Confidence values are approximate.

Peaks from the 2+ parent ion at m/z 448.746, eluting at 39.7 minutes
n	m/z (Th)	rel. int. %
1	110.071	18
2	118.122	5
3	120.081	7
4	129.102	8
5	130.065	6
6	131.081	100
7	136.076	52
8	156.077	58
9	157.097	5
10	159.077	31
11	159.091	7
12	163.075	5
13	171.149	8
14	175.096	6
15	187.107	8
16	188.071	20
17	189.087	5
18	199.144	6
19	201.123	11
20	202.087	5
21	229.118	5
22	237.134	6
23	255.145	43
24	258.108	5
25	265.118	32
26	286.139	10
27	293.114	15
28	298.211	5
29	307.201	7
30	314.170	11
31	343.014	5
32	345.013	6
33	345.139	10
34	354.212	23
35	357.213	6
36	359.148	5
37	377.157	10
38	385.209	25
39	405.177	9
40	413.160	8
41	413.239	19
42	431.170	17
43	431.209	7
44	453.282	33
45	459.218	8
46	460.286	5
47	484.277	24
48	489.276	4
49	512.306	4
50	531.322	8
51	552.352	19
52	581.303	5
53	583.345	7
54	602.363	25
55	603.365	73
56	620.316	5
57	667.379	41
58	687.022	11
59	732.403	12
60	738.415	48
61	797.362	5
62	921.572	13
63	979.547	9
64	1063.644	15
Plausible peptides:
1) SAADVVVVH [99%]
PTMs: none
Molecular formula: C39H65N11O13
Cleavages seen: 7 of 8
Organism: Homo sapiens
Residues the ladder does not order: S1-A2
Ions assigned: 131.081 [a2] | 156.077 [y1] | 738.415 [y7] | 255.145 [y2] | 667.379 [y6] | 453.282 [y4] | 159.077 [b2] | 385.209 [int ADVV] | 354.212 [y3] | 413.239 [int DVVV] | 552.352 [y5] | 110.071 [imm(H)] | 314.170 [int DVV] | 345.139 [b4] | 286.139 [int ADV] | 171.149 [int VV-CO] | 237.134 [y2-H2O] | 199.144 [int VV] | 298.211 [int VVV] | 258.108 [int AAD]

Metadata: Sample: Homo sapiens. The analysis was done without digesting the sample with a protease. The mass spectrometer used for acquisition was Orbitrap Ascend.